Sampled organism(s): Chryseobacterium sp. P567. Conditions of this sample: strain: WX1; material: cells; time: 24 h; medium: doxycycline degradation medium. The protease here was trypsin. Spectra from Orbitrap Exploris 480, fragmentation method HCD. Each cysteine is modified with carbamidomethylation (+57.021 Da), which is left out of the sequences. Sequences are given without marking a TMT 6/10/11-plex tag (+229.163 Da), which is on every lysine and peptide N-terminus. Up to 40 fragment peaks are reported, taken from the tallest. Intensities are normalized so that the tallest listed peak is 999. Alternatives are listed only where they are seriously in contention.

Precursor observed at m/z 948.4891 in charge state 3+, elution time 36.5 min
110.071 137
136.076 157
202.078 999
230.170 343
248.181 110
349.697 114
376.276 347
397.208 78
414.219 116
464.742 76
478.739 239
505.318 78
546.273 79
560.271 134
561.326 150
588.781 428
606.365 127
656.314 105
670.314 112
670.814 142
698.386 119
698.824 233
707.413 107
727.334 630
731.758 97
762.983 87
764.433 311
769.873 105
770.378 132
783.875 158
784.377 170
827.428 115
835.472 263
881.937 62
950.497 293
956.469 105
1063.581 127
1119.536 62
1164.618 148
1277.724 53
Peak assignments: y1 = 376.276 | y2 = 505.318 | y3 = 606.365 | y4 = 707.413 | y5 = 764.433 | y6 = 835.472 | y7 = 950.497 | y8 = 1063.581 | y10 = 1277.724 | b3 = 561.326 | b4 = 698.386 | b4^2 = 349.697 | b5 = 827.428 | b5^2 = 414.219 | b6 = 956.469 | b6^2 = 478.739 | b7 = 1119.536 | b7^2 = 560.271 | b8^2 = 588.781 | b9^2 = 670.314 | b10^2 = 698.824 | b11^2 = 727.334 | b12^2 = 783.875 | b14-H2O^2 = 881.937 | imm H = 110.071 | imm Y = 136.076 | cleaved tag = 230.170 | b9^2 13C = 670.814 | b12^2 13C = 784.377
Assignment: SMIHEEYGYGGLLTLDAGTTEK - tentative, 50%; alternatively SMLHEEYGYGGLLTLDAGTTEK - tentative, 50%